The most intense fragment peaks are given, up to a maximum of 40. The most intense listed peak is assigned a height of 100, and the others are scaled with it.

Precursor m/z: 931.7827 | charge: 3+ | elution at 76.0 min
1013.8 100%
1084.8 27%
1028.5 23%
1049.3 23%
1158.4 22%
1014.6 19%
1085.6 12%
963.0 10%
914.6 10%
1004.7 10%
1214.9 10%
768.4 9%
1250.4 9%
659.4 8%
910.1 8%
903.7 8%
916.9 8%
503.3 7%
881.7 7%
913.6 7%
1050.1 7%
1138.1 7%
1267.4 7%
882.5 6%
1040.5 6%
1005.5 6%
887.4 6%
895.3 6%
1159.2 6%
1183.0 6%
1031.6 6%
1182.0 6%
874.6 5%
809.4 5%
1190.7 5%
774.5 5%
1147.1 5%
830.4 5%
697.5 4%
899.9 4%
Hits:
- MYALFAAPPDRDLDWQEDGVAGVSR(me) (0.55)
- MYALFAAPPDRDLDWQED(me)GVAGVSR (0.25)
Measured neutral mass: 2792.326 Da
What each peak is, assuming the first: 503.3: y5; 659.4: y7; 697.5: b6; 768.4: b7; 774.5: y8; 1004.7: y18-H2O++; 1013.8: y18++; 1031.6: y10; 1049.3: y19++; 1084.8: y20++; 1158.4: y21++; 1214.9: y22++; 1250.4: y23++

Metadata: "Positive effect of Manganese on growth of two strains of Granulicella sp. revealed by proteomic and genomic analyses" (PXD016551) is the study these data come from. Sample origin: Granulicella sp. The study tests how manganese, the trace element that best enhanced growth, changes the cytosolic proteome of two Acidobacteria strains (Granulicella sp. 5B5 and WH15) isolated from decaying wood. Cultures grown in PSYL5 medium with MnCl2 or without trace elements were harvested at day 4 in triplicate, and protein lanes were cut into gel slices for LC-MS/MS. Sample conditions: strain: 5B5; genome: CP046444; material: cells (cytosolic protein extract); time: day 4 of growth; medium: PSYL5 medium. Protease: trypsin. Acquired on LTQ Orbitrap Velos with CID. Fragment masses are of low resolution, good to about 0.5 m/z.